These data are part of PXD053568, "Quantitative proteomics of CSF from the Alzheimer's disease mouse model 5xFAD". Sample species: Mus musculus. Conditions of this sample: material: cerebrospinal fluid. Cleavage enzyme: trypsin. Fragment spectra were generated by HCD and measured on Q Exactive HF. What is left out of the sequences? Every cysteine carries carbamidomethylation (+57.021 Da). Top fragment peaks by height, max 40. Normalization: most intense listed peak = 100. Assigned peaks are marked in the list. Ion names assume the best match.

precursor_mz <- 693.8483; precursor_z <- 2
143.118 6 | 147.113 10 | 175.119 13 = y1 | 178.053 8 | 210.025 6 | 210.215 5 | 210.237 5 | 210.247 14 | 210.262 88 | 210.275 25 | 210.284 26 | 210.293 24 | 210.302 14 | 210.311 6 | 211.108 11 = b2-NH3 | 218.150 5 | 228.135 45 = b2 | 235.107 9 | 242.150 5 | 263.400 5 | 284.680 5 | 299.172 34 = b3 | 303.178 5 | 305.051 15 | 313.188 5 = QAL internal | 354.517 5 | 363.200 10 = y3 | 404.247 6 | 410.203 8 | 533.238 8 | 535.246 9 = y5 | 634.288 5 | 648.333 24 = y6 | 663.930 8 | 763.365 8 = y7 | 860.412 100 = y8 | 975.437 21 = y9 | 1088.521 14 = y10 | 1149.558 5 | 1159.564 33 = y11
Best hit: VQALDPDIGDTSR (prob. 0.99)
Formula: C57H95N17O23
Monoisotopic mass: 1385.6787 Da
Error: +2.4 ppm
Intensity explained: 50%
Backbone bonds with an ion: 9 of 12
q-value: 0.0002
From protein: Protocadherin Fat 2 (Fat2, Q5F226)
Taxon: Mus musculus